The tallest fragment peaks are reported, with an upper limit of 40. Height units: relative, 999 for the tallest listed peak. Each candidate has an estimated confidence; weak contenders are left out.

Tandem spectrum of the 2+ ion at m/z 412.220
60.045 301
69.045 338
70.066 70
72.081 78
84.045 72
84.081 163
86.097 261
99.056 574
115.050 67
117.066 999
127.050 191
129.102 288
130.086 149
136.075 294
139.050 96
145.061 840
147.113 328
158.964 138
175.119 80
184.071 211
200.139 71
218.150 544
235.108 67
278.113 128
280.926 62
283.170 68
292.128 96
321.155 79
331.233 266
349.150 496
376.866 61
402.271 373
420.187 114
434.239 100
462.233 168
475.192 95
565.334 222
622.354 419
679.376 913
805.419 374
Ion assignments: Imm-S (60.045) | Imm-K-NH3 (84.081) | Imm-L/I (86.097) | int. GG (115.050) | a2 (117.066) | b2-H2O (127.050) | y1-H2O (129.102) | y1-NH3 (130.086) | Imm-Y (136.075) | b2 (145.061) | y1 (147.113) | b3-H2O (184.071) | y2-H2O (200.139) | y2 (218.150) | int. YA (235.108) | int. GGY (278.113) | y5 2+ (283.170) | int. GYA (292.128) | y3 (331.233) | int. GGYA (349.150) | y4 (402.271) | b6-H2O (475.192) | y5 (565.334) | y6 (622.354) | y7 (679.376)
Leading candidate: GSGGYAIAK (99%)
Modifications: none | Monoisotopic mass: 822.4236 Da | Bonds covered: 7 of 8 | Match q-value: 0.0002 | Taxon: Nitrososphaera viennensis | Measured neutral mass: 822.425 Da | Residues the ladder does not order: G1-S2

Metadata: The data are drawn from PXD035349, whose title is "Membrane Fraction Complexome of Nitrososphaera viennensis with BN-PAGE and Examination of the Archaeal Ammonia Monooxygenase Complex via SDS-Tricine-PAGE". Derived from Nitrososphaera viennensis EN76. Experimental condition: strain: EN76; material: membrane fraction; medium: freshwater medium with ammonium chloride and pyruvate; setting: continuous bioreactor culture; extract: n-dodecyl-beta-D-maltoside solubilised membrane proteins, gel bands. Digestion enzyme: trypsin. The instrument used was Q Exactive HF. Where isotope peaks gave a fragment's charge, it was converted to its singly charged m/z.